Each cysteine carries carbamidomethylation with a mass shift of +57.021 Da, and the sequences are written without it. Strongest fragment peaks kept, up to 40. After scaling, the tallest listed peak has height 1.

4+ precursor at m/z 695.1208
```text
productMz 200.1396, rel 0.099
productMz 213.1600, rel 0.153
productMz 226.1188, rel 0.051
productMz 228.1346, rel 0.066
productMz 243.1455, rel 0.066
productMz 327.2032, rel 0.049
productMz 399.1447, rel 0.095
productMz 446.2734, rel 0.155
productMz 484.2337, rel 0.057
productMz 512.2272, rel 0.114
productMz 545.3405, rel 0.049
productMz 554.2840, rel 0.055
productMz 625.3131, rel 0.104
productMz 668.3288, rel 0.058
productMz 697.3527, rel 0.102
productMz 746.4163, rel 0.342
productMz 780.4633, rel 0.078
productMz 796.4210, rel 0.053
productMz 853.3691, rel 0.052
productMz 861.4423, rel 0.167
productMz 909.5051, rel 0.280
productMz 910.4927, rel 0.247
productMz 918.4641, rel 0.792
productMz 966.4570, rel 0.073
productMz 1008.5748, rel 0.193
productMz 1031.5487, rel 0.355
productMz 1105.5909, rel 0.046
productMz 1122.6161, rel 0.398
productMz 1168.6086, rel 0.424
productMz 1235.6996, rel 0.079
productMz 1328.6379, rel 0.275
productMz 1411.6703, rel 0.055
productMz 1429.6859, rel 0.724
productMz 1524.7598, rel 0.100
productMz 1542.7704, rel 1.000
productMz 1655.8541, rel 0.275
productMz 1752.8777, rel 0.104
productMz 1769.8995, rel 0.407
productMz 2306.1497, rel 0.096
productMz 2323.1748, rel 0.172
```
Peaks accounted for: y15 = 1542.7704; y10 = 918.4641; y14 = 1429.6859; y12 = 1168.6086; y17 = 1769.8995; b10 = 1122.6161; y11 = 1031.5487; y8 = 746.4163; b8 = 909.5051; y13 = 1328.6379; y16 = 1655.8541; b9 = 1008.5748; y22 = 2323.1748; y9 = 861.4423; y4 = 446.2734; b2 = 213.1600; internal-ITCH = 512.2272; y17-NH3 = 1752.8777; y15-H2O = 1524.7598; internal-LN-CO = 200.1396; y22-NH3 = 2306.1497; internal-TCH = 399.1447; b11 = 1235.6996; b7 = 780.4633; internal-NK = 243.1455; internal-LN = 228.1346; internal-PVEEVN = 668.3288; y14-H2O = 1411.6703; internal-PVEEV = 554.2840; b3 = 327.2032; y5 = 545.3405; b10-NH3 = 1105.5909
Assignment: VLNKPVEEVNIITCHLGN(+0.98)GGSVSAIR
Confidence: confident
Chemical formula: C119H201N35O39S | Theoretical neutral mass: 2776.4542 Da | Precursor error: -0.0 ppm | Bond coverage: 17 of 25 | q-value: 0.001 | Protein: Acetate kinase (ackA, A0ABD0BSG2) | Protein positions: 196-221 | Taxon: Enterobacter cloacae | Measured neutral mass: 2776.454 Da | Residues the ladder does not order: V1-L2, P5-E7, G19-S21, S23-R26

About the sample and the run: The specimen is from Enterobacter cloacae. The sample: strain: ATCC 23355; material: cell lysate; extract: streptavidin enrichment of click-labelled proteins. The protease here was trypsin. For these measurements the instrument was Q Exactive Plus. Fragment peaks have been charge-reduced to 1+ wherever their charge could be determined.